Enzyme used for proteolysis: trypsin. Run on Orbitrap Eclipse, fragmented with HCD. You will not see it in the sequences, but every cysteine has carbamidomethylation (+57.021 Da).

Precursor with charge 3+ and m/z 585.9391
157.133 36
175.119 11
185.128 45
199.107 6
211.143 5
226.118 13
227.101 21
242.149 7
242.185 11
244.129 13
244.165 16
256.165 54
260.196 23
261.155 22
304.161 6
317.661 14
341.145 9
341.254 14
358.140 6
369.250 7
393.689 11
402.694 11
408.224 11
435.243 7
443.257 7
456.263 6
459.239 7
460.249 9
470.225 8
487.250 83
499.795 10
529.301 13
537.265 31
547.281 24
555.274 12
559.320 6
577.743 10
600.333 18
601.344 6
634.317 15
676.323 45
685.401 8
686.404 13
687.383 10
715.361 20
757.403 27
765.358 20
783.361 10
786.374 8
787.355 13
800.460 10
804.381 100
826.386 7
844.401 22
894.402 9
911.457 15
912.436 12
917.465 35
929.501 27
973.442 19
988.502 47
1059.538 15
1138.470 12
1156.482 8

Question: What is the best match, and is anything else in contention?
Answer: EAKPEPMEEDLPENK, 99%

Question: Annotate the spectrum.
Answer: 487.25 is y4, 537.27 is b5-18, 844.40 is y7, 261.16 is y2, 765.36 is b7-18, 715.36 is y6, 973.44 is y8, 600.33 is y5, 634.32 is b6-18, 317.66 is b6-18^2, 244.13 is y4^2, 1138.47 is b10-18, 555.27 is b5, 408.22 is b4-18, 783.36 is b7, 341.15 is int(PEN), 894.40 is b8-18, 1156.48 is b10, 470.23 is y4-17, 826.39 is y7-18, 358.14 is int(EPM)
Probable co-eluting peptide: LAAIQESGVER, 2+, precursor 586.81. Ions: 175.12 is y1, 185.13 is b2, 256.17 is b3, 304.16 is y2, 369.25 is b4, 460.25 is y4, 547.28 is y5, 676.32 is y6, 804.38 is y7, 917.47 is y8, 988.50 is y9, 1059.54 is y10